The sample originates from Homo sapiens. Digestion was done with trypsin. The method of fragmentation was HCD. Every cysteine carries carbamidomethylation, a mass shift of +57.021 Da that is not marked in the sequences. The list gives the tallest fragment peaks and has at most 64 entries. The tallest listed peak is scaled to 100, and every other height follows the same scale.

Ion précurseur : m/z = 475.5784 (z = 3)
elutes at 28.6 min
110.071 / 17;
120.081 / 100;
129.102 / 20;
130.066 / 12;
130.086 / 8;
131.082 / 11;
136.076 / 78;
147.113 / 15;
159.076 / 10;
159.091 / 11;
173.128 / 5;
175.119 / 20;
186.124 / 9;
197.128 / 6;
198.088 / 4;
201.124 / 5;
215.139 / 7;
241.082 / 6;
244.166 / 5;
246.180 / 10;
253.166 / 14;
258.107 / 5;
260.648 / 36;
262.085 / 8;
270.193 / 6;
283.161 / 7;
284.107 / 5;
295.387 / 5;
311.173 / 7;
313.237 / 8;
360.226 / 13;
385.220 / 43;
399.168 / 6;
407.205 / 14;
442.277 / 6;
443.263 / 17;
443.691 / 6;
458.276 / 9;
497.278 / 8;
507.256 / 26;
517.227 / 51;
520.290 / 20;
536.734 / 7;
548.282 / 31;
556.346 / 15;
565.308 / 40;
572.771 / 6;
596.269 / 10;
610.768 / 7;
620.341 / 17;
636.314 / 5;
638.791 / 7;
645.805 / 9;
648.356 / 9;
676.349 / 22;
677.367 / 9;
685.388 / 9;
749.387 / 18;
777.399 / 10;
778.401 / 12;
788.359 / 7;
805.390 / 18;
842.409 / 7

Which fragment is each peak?
129.10 y1-H2O, 130.09 y1-NH3, 136.08 imm. Y, 147.11 y1, 246.18 y2, 253.17 b2-NH3, 270.19 b2, 360.23 y3, 385.22 b3, 443.26 y4-CH4SO, 507.26 y4, 520.29 a4, 548.28 b4, 556.35 y5-CH4SO, 620.34 y5, 676.35 b5, 685.39 y6-CH4SO, 749.39 y6, 788.36 b6-NH3, 805.39 b6

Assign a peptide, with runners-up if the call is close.
- LRDYQELM(+15.99)NVK - 99%

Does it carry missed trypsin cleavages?
1 found, after R2.

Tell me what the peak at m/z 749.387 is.
Assignment for m/z 749.387: y6, i.e. the last 6 residues (ELMNVK), charge 1+.

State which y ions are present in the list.
y1, y2, y3, y4, y5 and y6.

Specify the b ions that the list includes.
b2, b3, b4, b5 and b6.